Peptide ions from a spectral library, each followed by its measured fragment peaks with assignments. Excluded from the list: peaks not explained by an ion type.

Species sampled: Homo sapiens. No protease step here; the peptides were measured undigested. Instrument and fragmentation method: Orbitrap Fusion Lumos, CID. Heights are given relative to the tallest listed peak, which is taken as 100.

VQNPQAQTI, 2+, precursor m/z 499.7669
211.107	11	b2-NH3+
215.138	2	y2-H2O+
228.134	29	b2+
233.149	24	y2+
325.151	2	b3-NH3+
342.176	58	b3+
343.199	3	y3-H2O+
361.207	33	y3+
414.236	17	y4-H2O+
425.212	4	internal PQAQ
432.245	33	y4+
550.264	2	b5-NH3+
567.288	62	b5+
638.325	47	b6+
639.340	22	y6-H2O+
657.356	100	y6+
749.351	3	b7-NH3+
753.388	27	y7-H2O+
766.384	51	b7+
849.423	2	b8-H2O+
867.427	17	b8+
Conf.: 99%